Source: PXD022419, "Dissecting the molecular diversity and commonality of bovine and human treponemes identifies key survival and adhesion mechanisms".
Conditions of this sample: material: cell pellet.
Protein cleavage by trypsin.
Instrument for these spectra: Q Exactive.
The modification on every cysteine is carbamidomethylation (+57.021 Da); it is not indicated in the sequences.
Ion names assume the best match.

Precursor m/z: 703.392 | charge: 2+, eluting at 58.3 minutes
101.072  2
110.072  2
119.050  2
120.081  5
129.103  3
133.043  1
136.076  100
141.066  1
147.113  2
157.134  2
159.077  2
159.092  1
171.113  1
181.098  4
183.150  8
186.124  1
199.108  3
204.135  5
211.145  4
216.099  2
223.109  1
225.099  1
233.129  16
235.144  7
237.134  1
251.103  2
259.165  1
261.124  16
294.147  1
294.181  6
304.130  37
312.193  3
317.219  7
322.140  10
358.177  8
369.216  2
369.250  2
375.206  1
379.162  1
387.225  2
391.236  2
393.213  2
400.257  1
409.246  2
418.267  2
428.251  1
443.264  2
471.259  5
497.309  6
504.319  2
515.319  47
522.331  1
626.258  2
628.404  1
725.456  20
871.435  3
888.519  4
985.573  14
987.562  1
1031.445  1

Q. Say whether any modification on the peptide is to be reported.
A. No reportable modification.

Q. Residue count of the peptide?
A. It contains 13 residues.

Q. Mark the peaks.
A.
| m/z | ion |
|---|---|
| 129.103 | y1-H2O |
| 136.076 | imm Y |
| 141.066 | b2-H2O |
| 147.113 | y1 |
| 159.077 | b2 |
| 171.113 | internal IG |
| 181.098 | internal PT-H2O |
| 183.150 | internal PI-CO |
| 186.124 | y2-H2O |
| 199.108 | internal PT |
| 204.135 | y2 |
| 211.145 | internal PI |
| 223.109 | internal SY-CO |
| 233.129 | internal PY-CO |
| 251.103 | internal SY |
| 261.124 | internal PY |
| 294.147 | a3 |
| 294.181 | internal IPT-H2O |
| 304.130 | b3-H2O |
| 312.193 | internal IPT |
| 317.219 | y3 |
| 322.140 | b3 |
| 358.177 | internal PYP |
| 369.216 | internal PTIG |
| 400.257 | y4-H2O |
| 409.246 | internal PIPT |
| 418.267 | y4 |
| 471.259 | internal PYPI |
| 497.309 | y5-H2O |
| 515.319 | y5 |
| 522.331 | internal PIPTI |
| 628.404 | y6 |
| 725.456 | y7 |
| 888.519 | y8 |
| 985.573 | y9 |

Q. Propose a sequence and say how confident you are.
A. ASYVPYPIPTIGK (secure, 99%)

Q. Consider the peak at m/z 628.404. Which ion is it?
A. m/z 628.404 is due to y6, that is, the last 6 residues (IPTIGK), charge 1+.

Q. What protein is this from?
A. Endonuclease/exonuclease/phosphatase domain-containing protein (HMPREF9195_01522, A0AA87NLS0, Treponema medium), residues 156 to 168.